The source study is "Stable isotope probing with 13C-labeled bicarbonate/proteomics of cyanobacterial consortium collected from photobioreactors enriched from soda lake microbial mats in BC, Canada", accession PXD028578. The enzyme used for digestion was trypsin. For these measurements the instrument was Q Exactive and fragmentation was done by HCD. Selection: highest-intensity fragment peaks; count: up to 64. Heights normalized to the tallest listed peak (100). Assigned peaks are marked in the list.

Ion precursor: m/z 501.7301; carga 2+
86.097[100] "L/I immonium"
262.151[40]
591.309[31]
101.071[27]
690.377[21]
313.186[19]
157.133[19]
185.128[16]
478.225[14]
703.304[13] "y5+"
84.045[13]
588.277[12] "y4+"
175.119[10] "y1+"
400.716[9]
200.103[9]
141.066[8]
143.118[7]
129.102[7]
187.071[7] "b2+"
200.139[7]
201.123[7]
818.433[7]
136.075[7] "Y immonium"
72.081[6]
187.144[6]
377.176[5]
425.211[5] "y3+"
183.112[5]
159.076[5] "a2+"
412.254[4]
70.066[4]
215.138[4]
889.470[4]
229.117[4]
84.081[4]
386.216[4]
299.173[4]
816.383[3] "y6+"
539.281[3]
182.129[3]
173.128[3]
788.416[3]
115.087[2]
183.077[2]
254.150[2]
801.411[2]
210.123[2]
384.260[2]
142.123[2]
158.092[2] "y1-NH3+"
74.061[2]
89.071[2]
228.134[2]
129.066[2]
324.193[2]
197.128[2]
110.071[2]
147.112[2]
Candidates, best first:
#1 ADIDYSYR, probability 0.99
Mods: none
Monoisotopic mass: 1001.4454 Da
Mass error: +0.2 ppm
Explained intensity: 31%
Measured neutral mass: 1001.446 Da
Residues whose order the peaks leave open: A1-D2, S6-Y7
Likely co-fragmented peptide: IAQVLTDSR (2+), giving b2+ 185.128, y2+ 262.151, b3+ 313.186, y3+ 377.176, b4+ 412.254, y4+ 478.225, y5+ 591.309, y6+ 690.377, y7+ 818.433, y8+ 889.470